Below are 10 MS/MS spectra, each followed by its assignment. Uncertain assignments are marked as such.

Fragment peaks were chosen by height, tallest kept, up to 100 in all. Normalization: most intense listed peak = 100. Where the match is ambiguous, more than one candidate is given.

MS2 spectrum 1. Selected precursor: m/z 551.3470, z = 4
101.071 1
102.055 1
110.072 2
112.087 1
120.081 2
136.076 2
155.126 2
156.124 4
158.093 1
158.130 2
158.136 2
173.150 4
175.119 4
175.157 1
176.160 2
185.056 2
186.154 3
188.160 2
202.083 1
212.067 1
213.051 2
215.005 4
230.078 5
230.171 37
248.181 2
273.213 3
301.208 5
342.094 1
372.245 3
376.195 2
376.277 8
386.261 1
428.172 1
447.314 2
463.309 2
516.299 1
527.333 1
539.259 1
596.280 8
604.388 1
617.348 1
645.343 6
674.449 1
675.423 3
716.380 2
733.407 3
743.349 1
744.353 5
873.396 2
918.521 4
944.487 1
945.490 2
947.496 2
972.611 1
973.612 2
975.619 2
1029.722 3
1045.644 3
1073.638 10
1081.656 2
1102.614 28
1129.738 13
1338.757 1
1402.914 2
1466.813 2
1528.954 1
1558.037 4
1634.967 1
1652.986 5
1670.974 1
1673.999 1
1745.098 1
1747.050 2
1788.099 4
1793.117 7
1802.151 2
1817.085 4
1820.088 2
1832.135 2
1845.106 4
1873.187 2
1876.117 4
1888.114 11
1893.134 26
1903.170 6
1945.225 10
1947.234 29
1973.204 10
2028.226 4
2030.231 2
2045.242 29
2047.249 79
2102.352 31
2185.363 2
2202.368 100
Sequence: (tmt)-AASGEAK(tmt)PK(tmt)AK(succ)K(tmt) (uncertain, 40%); alternatively something else (uncertain, 60%)
What each peak is: 102.055 -> immonium E, 230.171 -> tag ion, 273.213 -> a1, 301.208 -> b1, 372.245 -> b2, 376.277 -> y1, 516.299 -> b4, 604.388 -> y2, 617.348 -> a5, 645.343 -> b5, 675.423 -> y3, 716.380 -> b6, 1045.644 -> a7, 1073.638 -> b7, 1129.738 -> y5, 1558.037 -> y7, 2202.368 -> prec

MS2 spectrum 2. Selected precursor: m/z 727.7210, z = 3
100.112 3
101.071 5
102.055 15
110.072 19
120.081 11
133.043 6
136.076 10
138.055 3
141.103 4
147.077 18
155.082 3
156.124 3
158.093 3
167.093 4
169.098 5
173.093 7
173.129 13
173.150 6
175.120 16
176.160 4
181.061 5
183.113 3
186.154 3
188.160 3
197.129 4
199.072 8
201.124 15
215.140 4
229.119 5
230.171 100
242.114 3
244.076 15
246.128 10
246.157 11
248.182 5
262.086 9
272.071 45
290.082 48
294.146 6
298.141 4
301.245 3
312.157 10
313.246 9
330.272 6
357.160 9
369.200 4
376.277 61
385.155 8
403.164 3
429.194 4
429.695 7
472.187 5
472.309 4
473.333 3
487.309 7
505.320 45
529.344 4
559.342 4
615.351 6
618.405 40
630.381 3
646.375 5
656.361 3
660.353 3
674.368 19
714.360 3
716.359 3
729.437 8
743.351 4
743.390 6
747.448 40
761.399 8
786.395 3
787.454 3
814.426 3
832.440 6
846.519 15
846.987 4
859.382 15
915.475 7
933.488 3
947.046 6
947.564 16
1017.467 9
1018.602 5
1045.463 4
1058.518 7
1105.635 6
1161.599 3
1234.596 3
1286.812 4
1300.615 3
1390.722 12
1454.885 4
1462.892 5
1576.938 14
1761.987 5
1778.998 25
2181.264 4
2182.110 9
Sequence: EC(cam)ISDNK(tmt)SATVELEK(tmt) (secure, 99%)
What each peak is: 102.055 -> a1, 133.043 -> immonium C(cam), 155.082 -> internal AT-H2O, 173.093 -> internal AT, 173.129 -> internal IS-CO, 183.113 -> internal IS-H2O, 201.124 -> internal IS, 229.119 -> internal VE, 230.171 -> tag ion, 262.086 -> a2, 272.071 -> b2-H2O, 290.082 -> b2, 376.277 -> y1, 385.155 -> b3-H2O, 403.164 -> b3, 472.187 -> b4-H2O, 472.309 -> internal NK(tmt), 487.309 -> y2-H2O, 505.320 -> y2, 559.342 -> internal NK(tmt)S, 618.405 -> y3, 630.381 -> internal NK(tmt)SA, 674.368 -> internal SDNK(tmt), 729.437 -> y4-H2O, 747.448 -> y4, 846.519 -> y5, 947.564 -> y6, 1018.602 -> y7, 1058.518 -> b7-H2O, 1105.635 -> y8, 1234.596 -> b9, 1462.892 -> y9, 1576.938 -> y10, 1778.998 -> y12

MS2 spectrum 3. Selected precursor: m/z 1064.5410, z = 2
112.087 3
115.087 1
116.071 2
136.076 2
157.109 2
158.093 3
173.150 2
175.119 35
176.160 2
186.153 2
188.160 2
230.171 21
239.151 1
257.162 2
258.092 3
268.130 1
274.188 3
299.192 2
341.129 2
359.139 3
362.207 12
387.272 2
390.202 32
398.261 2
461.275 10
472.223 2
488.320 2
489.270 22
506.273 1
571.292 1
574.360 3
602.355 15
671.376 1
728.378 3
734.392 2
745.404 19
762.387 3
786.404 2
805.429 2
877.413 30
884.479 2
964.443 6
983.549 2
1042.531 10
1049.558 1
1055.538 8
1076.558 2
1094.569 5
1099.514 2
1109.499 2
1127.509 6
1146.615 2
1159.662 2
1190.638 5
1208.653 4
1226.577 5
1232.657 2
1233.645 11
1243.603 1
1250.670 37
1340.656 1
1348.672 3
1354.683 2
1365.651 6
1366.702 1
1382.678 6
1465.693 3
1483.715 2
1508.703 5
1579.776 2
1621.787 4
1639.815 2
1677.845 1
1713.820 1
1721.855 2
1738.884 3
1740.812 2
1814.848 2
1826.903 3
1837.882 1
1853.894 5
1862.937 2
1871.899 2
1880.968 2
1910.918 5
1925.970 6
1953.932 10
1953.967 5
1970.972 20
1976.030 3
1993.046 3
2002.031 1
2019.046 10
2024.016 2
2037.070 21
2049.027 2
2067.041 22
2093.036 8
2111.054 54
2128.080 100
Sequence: (tmt)-C(cam)VIC(cam)DSYVRPC(cam)TLVR at M+1 (secure, 99%)
What each peak is: 112.087 -> immonium R-NH3, 136.076 -> immonium Y, 157.109 -> y1-H2O, 158.093 -> y1-NH3, 175.119 -> y1, 230.171 -> tag ion, 257.162 -> y2-NH3, 258.092 -> internal PC(cam), 274.188 -> y2, 341.129 -> internal PC(cam)T-H2O, 359.139 -> internal PC(cam)T, 362.207 -> a1, 387.272 -> y3, 390.202 -> b1, 461.275 -> a2, 472.223 -> internal PC(cam)TL, 488.320 -> y4, 489.270 -> b2, 506.273 -> internal SYVR, 571.292 -> internal PC(cam)TLV, 574.360 -> a3, 602.355 -> b3, 728.378 -> y6-NH3, 734.392 -> a4, 745.404 -> y6, 762.387 -> b4, 877.413 -> b5, 884.479 -> y7-NH3, 964.443 -> b6, 983.549 -> y8-NH3, 1055.538 -> prec-NH3²⁺, 1099.514 -> a7, 1109.499 -> b7-H2O, 1127.509 -> b7, 1146.615 -> y9-NH3, 1226.577 -> b8, 1232.657 -> y10-H2O, 1233.645 -> y10-NH3, 1250.670 -> y10, 1348.672 -> y11-NH3, 1354.683 -> a9, 1365.651 -> b9-NH3, 1382.678 -> b9, 1508.703 -> y12-NH3, 1621.787 -> y13-NH3, 1740.812 -> b12, 1853.894 -> b13

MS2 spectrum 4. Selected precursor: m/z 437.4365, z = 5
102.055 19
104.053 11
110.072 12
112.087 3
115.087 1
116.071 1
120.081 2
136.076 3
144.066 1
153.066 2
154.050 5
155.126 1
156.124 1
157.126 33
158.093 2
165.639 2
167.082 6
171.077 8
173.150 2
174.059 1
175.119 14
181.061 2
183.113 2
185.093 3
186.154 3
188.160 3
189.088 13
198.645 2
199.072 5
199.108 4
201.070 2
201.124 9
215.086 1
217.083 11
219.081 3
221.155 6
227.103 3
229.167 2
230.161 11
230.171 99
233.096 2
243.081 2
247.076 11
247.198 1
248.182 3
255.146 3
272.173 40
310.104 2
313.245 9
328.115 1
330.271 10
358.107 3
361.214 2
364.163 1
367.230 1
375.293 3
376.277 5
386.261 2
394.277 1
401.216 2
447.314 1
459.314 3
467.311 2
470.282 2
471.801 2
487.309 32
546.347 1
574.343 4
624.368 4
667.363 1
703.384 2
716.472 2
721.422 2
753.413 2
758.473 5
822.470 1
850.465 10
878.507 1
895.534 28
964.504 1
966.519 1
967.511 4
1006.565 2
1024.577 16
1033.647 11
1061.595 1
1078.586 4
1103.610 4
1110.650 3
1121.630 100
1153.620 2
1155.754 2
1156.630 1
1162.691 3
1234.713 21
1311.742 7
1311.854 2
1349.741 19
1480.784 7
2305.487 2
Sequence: (tmt)-KESEMDLPEHK(tmt)EPR (probable, 95%)
What each peak is: 102.055 -> immonium E, 104.053 -> immonium M, 110.072 -> immonium H, 112.087 -> immonium R-NH3, 158.093 -> y1-NH3, 175.119 -> y1, 189.088 -> internal ES-CO, 199.072 -> internal ES-H2O, 199.108 -> internal PE-CO, 217.083 -> internal ES, 219.081 -> internal MD-CO, 227.103 -> internal PE, 230.171 -> tag ion, 247.076 -> internal MD, 255.146 -> y2-NH3, 272.173 -> y2, 330.271 -> a1, 364.163 -> internal PEH, 401.216 -> y3, 459.314 -> a2, 470.282 -> b2-NH3, 487.309 -> b2, 546.347 -> a3, 574.343 -> b3, 624.368 -> internal EHK(tmt), 703.384 -> b4, 721.422 -> internal PEHK(tmt), 753.413 -> internal EHK(tmt)E, 758.473 -> y4, 850.465 -> internal PEHK(tmt)E, 878.507 -> y5-NH3, 895.534 -> y5, 1006.565 -> y6-H2O, 1024.577 -> y6, 1103.610 -> y7-H2O, 1121.630 -> y7, 1234.713 -> y8, 1349.741 -> y9, 1480.784 -> y10

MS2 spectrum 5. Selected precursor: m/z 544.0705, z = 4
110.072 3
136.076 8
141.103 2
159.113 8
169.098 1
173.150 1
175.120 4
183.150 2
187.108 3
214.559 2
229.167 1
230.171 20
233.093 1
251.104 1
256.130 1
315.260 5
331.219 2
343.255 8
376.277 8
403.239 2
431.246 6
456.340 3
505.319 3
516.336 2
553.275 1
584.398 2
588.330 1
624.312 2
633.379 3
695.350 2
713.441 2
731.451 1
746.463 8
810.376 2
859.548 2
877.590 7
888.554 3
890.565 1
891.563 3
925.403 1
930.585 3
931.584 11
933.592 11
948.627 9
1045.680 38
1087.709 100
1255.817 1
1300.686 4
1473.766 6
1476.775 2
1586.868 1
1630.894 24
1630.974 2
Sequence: SVSSNVASVSPIPAGSK(tmt)K(tmt) (probable, 90%)
What each peak is: 159.113 -> a2, 169.098 -> b2-H2O, 187.108 -> b2, 230.171 -> tag ion, 256.130 -> b3-H2O, 376.277 -> y1, 877.590 -> y4, 948.627 -> y5, 1045.680 -> y6, 1255.817 -> y8

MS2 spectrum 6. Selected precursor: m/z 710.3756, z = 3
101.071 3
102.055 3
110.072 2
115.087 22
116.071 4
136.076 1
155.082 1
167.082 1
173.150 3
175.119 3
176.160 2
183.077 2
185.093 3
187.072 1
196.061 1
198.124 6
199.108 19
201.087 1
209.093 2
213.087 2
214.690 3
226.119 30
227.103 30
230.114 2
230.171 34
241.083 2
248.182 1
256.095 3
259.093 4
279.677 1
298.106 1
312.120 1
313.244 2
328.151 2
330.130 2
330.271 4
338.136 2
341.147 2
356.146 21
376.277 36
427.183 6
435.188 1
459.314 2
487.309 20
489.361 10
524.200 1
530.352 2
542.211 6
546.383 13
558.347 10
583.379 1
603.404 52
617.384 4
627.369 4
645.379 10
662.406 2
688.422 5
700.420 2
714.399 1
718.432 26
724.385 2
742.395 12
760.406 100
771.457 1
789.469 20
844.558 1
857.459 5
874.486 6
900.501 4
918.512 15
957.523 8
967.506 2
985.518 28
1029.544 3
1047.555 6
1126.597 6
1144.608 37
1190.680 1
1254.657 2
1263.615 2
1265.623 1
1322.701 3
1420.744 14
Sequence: K(tmt)EASDPQPEEADGGLK(tmt) (probable, 90%); alternatively (tmt)-KEASDPQPEEADGGLK(tmt) (outside chance, 10%)
These differ only in where the modification sits.
What each peak is for the leading candidate: 101.071 -> immonium Q, 102.055 -> immonium E, 183.077 -> internal EA-H2O, 185.093 -> internal DP-CO, 187.072 -> internal AD, 198.124 -> internal PQ-CO, 199.108 -> internal PE-CO, 201.087 -> internal EA, 209.093 -> internal PE-H2O, 213.087 -> internal DP, 226.119 -> internal PQ, 227.103 -> internal PE, 230.171 -> tag ion, 241.083 -> internal EE-H2O, 259.093 -> internal EE, 279.677 -> b3²⁺, 312.120 -> internal EEA-H2O, 330.130 -> internal EEA, 330.271 -> a1, 338.136 -> internal PEE-H2O, 341.147 -> internal DPQ, 356.146 -> internal PEE, 376.277 -> y1, 427.183 -> internal PEEA, 459.314 -> a2, 487.309 -> b2, 489.361 -> y2, 530.352 -> a3, 542.211 -> internal PEEAD, 546.383 -> y3, 558.347 -> b3, 603.404 -> y4, 617.384 -> a4, 627.369 -> b4-H2O, 645.379 -> b4, 700.420 -> y5-H2O, 718.432 -> y5, 742.395 -> b5-H2O, 760.406 -> b5, 771.457 -> y6-H2O, 789.469 -> y6, 857.459 -> b6, 900.501 -> y7-H2O, 918.512 -> y7, 957.523 -> a7, 967.506 -> b7-H2O, 985.518 -> b7, 1029.544 -> y8-H2O, 1047.555 -> y8, 1126.597 -> y9-H2O, 1144.608 -> y9, 1254.657 -> y10-H2O

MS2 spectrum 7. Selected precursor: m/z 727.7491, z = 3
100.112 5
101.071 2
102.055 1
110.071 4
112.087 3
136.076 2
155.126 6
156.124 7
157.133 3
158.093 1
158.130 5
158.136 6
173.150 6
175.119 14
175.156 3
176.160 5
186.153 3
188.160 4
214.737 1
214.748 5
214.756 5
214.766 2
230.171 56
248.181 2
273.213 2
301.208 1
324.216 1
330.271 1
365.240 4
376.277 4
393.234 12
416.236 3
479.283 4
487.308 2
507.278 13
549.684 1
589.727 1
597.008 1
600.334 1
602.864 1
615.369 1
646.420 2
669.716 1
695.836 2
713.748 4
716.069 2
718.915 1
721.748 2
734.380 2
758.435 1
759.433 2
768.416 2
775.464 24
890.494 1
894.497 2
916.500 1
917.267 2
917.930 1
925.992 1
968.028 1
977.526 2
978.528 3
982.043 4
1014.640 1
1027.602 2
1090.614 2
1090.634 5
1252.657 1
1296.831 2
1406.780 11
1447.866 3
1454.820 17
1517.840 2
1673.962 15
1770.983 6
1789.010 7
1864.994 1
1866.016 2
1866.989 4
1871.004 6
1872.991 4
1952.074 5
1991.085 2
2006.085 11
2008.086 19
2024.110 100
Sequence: (tmt)-YNPEK(tmt)ISDEK(tmt)NR at M+1 (secure, 99%)
What each peak is: 102.055 -> immonium E, 112.087 -> immonium R-NH3, 136.076 -> immonium Y, 158.093 -> y1-NH3, 175.119 -> y1, 230.171 -> tag ion, 365.240 -> a1, 393.234 -> b1, 479.283 -> a2, 507.278 -> b2, 646.420 -> y3, 758.435 -> y4-NH3, 759.433 -> y4-NH3 isotope, 775.464 -> y4, 890.494 -> y5, 977.526 -> y6, 978.528 -> y6 isotope, 1090.614 -> y7, 1090.634 -> b5, 1447.866 -> y8, 1673.962 -> y10, 1770.983 -> y11-NH3

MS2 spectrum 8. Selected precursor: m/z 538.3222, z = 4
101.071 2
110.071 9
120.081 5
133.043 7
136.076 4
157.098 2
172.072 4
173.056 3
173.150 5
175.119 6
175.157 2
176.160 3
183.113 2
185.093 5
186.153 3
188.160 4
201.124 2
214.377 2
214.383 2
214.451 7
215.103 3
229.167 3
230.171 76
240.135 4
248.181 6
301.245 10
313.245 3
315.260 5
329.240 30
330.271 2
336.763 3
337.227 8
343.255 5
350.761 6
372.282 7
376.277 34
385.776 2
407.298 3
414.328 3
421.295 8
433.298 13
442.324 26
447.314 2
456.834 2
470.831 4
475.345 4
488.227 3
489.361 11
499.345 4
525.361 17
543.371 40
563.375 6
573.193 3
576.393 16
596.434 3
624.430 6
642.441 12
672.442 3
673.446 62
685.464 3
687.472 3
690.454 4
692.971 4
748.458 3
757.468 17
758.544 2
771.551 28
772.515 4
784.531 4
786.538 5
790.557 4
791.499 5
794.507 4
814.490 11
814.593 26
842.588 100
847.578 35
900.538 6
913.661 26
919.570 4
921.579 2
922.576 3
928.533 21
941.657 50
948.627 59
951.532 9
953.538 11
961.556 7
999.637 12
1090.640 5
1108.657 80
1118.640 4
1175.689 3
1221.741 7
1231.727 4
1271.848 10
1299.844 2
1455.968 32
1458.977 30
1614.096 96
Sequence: (tmt)-VITVDGNIC(cam)TGK(tmt)GK(tmt) at M+1 (secure, 99%)
What each peak is: 133.043 -> immonium C(cam), 230.171 -> tag ion, 301.245 -> a1, 329.240 -> b1, 376.277 -> y1, 414.328 -> a2, 433.298 -> y2, 442.324 -> b2, 525.361 -> b3-H2O, 543.371 -> b3, 624.430 -> b4-H2O, 642.441 -> b4, 757.468 -> b5, 790.557 -> y3, 814.490 -> b6, 847.578 -> y4, 900.538 -> a7, 928.533 -> b7, 948.627 -> y5, 1090.640 -> y6-H2O, 1108.657 -> y6, 1221.741 -> y7

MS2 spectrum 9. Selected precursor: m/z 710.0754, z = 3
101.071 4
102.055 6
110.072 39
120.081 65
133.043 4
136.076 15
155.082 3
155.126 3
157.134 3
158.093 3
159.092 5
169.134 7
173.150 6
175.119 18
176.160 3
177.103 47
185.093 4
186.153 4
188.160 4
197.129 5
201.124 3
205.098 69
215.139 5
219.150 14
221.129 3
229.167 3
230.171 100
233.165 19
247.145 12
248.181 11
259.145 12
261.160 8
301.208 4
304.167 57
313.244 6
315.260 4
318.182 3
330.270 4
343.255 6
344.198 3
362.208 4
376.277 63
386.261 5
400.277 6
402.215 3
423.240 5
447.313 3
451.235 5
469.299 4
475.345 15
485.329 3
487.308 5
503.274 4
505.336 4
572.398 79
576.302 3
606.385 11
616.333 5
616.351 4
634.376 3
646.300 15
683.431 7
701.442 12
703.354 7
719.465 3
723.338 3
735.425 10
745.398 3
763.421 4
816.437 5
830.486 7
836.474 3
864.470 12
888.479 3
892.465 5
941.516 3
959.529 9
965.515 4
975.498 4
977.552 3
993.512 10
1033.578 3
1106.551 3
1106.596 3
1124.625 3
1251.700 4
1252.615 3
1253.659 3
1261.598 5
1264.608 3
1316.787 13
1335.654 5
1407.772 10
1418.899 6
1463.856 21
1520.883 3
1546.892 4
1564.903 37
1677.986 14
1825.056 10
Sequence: GFVFITFK(tmt)EEEPVK(tmt) (secure, 99%)
What each peak is: 102.055 -> immonium E, 120.081 -> immonium F, 169.134 -> internal PV-CO, 177.103 -> a2, 197.129 -> internal PV, 205.098 -> b2, 215.139 -> internal IT, 219.150 -> internal FV-CO, 230.171 -> tag ion, 233.165 -> internal FI-CO, 247.145 -> internal FV, 261.160 -> internal FI, 304.167 -> b3, 344.198 -> internal FIT-H2O, 362.208 -> internal FIT, 376.277 -> y1, 423.240 -> a4, 451.235 -> b4, 469.299 -> internal K(tmt)E-H2O, 475.345 -> y2, 487.308 -> internal K(tmt)E, 505.336 -> internal FK(tmt), 572.398 -> y3, 606.385 -> internal TFK(tmt), 616.351 -> internal K(tmt)EE, 634.376 -> internal FK(tmt)E, 683.431 -> y4-H2O, 701.442 -> y4, 719.465 -> internal ITFK(tmt), 735.425 -> internal TFK(tmt)E, 745.398 -> internal K(tmt)EEE, 763.421 -> internal FK(tmt)EE, 830.486 -> y5, 941.516 -> y6-H2O, 959.529 -> y6, 1316.787 -> y7, 1463.856 -> y8, 1546.892 -> y9-H2O, 1564.903 -> y9, 1677.986 -> y10, 1825.056 -> y11

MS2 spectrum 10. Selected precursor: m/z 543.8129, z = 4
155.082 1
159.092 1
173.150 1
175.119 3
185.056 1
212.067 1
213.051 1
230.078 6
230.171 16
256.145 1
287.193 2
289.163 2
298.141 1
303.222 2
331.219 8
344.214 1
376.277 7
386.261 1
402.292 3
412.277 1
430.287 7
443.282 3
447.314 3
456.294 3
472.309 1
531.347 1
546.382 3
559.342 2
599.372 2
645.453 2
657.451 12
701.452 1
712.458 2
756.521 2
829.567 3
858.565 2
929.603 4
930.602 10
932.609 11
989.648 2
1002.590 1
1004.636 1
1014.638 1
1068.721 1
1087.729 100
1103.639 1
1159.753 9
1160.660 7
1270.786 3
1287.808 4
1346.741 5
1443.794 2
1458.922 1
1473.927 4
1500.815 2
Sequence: GK(tmt)GSLGPWGTGK(tmt)IGENR (probable, 90%)
What each peak is: 159.092 -> immonium W, 175.119 -> y1, 230.171 -> tag ion, 289.163 -> y2, 472.309 -> b3, 531.347 -> a4, 559.342 -> b4, 1002.590 -> y7, 1103.639 -> y8, 1160.660 -> y9, 1346.741 -> y10, 1443.794 -> y11, 1500.815 -> y12

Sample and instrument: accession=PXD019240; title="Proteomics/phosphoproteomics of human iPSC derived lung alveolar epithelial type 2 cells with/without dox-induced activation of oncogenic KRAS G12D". Taxonomy: Homo sapiens. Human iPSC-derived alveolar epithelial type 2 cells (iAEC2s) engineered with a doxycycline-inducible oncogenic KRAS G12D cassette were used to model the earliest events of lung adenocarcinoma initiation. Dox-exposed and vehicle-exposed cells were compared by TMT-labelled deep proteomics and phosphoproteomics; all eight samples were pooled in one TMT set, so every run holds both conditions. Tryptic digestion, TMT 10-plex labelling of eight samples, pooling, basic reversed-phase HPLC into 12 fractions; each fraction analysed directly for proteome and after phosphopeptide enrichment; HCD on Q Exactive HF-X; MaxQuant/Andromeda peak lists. The proteins were cleaved with trypsin. Note that the instrument was Q Exactive HF-X. The peak lists were processed by MaxQuant, which moves fragments of known charge to their 1+ m/z.